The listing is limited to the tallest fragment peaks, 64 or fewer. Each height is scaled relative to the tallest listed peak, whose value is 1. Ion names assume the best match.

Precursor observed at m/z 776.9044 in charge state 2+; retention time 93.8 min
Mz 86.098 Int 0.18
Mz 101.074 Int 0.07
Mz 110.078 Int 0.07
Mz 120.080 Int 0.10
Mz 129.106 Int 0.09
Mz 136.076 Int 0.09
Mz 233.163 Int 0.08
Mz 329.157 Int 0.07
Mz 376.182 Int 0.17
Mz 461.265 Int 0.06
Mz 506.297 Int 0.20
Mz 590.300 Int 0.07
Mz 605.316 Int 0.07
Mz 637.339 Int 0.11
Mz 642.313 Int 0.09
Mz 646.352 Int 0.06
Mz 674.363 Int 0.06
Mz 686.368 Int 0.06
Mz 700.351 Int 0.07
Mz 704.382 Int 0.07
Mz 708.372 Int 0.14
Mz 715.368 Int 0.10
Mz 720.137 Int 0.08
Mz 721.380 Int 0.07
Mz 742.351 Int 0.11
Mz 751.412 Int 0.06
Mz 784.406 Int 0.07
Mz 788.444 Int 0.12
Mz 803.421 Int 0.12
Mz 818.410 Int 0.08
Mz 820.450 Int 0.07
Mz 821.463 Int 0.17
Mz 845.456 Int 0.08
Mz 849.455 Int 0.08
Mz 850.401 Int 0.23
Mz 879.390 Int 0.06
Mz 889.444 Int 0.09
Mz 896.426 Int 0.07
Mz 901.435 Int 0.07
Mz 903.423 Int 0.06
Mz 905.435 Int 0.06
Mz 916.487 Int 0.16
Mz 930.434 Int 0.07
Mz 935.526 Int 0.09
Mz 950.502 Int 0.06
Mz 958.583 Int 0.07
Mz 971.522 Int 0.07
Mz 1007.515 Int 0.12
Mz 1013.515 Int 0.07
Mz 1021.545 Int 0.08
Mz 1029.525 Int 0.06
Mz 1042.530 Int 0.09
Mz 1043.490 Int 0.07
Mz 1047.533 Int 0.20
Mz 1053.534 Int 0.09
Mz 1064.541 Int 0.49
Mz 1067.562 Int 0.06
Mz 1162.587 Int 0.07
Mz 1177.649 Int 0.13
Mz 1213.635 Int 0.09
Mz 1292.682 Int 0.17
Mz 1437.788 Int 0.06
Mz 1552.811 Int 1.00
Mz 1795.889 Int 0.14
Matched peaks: {"imm L/I": 86.098, "imm F": 120.080, "imm Y": 136.076, "a2": 233.163, "b3": 376.182, "y4": 506.297, "y5": 637.339, "y6": 708.372, "y7": 821.463, "b8": 845.456, "b9": 916.487, "y8": 950.502, "y9": 1007.515, "b10-H2O": 1029.525, "b10": 1047.533, "y10": 1064.541, "y11": 1177.649, "parent": 1552.811}
Best match: LFDLGGELAMPVYK
Posterior probability: 99%
Mods: none
Chemical formula: C73H113N15O20S
Monoisotopic mass: 1551.8007 Da
Error: -4.2 ppm
Intensity explained: 48%
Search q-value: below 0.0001

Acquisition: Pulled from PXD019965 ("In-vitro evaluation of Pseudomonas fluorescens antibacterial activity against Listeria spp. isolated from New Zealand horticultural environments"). Material from Pseudomonas fluorescens was analysed. Conditions of this sample: material: cells; medium: BHI broth; time: 24 h growth; extract: whole-cell lysate, tryptic digest. Proteins were proteolysed with trypsin. Measurements were performed with TripleTOF 6600 as the instrument.